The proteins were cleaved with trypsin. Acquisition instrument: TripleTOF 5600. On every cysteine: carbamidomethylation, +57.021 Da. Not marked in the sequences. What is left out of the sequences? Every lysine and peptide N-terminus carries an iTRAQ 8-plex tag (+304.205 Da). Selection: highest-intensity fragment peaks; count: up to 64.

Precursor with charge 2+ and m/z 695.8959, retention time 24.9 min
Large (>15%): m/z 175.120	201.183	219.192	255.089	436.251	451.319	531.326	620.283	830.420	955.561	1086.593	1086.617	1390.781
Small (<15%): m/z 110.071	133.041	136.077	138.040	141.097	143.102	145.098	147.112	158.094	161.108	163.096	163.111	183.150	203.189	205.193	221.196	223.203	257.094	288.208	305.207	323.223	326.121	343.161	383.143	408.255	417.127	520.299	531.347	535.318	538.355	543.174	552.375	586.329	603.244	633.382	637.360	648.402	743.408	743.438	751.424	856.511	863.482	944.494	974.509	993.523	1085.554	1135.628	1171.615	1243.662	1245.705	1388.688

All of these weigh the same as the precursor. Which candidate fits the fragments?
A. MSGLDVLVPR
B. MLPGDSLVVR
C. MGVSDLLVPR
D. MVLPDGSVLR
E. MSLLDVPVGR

MVLPDGSVLR, candidate D.

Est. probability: 99%
Fragment assignments:
m/z 158.094: y1-NH3
m/z 175.120: y1
m/z 288.208: y2
m/z 408.255: a1
m/z 436.251: b1
m/z 531.326: y5
m/z 535.318: b2
m/z 648.402: b3
m/z 743.408: y7
m/z 955.561: y9